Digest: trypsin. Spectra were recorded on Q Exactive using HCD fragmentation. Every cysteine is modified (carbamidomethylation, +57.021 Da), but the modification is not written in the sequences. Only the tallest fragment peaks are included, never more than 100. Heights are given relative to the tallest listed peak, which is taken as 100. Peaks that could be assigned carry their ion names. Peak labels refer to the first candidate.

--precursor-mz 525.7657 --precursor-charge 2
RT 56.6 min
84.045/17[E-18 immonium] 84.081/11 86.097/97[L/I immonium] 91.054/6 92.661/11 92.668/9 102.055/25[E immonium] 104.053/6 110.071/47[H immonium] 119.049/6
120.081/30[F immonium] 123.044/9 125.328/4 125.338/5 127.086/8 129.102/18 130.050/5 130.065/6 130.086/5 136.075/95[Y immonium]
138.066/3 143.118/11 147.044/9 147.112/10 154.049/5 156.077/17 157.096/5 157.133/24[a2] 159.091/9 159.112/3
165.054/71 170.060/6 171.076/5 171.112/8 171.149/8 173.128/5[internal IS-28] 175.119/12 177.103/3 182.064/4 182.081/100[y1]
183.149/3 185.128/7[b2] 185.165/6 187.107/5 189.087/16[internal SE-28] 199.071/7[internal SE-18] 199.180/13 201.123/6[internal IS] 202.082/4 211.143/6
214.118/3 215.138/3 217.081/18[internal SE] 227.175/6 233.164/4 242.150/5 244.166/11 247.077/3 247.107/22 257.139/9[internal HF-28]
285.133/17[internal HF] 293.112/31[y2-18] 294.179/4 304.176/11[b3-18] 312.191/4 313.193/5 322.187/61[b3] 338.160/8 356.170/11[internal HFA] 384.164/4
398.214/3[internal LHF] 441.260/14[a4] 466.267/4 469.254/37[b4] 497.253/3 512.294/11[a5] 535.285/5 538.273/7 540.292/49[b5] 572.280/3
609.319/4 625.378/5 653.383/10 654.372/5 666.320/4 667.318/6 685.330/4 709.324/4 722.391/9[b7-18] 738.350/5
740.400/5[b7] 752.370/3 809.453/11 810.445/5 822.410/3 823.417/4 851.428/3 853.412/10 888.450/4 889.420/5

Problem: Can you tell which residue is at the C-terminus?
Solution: Residue: tyrosine (Y).

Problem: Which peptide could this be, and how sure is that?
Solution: ALHFAISEY [near certain]